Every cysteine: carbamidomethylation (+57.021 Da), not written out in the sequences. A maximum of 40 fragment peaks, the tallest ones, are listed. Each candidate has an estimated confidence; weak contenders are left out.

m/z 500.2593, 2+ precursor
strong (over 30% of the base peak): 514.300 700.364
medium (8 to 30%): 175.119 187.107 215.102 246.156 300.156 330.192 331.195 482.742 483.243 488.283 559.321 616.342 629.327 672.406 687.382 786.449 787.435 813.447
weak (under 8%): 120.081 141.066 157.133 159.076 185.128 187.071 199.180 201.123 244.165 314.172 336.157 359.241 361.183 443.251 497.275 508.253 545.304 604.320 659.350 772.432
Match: ADIADPLER
Probability: 99%
Mods: none; Theoretical neutral mass: 998.5033 Da; Precursor error: +0.8 ppm; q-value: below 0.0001; Residues whose order the peaks leave open: A1-D2, P6-E8
Ions assigned: y4 (514.300); y6 (700.364); y5 (629.327); y1 (175.119); y7 (813.447); b3 (300.156); b2 (187.071); IA-CO internal (157.133); y4-NH3 (497.275); IA internal (185.128); a2 (159.076)
Looks chimeric with: DVVAAAIDAR, 2+, precursor 500.78. Ions: b2 (215.102); y2 (246.156); b3 (314.172); y3 (361.183); y5 (545.304); y6 (616.342); y7 (687.382); y8 (786.449)

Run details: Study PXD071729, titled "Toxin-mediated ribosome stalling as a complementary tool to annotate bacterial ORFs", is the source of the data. Organism of origin: Mycobacterium tuberculosis H37Rv. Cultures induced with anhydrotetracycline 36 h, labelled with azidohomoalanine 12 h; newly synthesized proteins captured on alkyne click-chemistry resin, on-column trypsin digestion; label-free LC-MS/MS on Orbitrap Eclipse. Proteins were proteolysed with trypsin. What were the spectra measured on? Orbitrap Eclipse.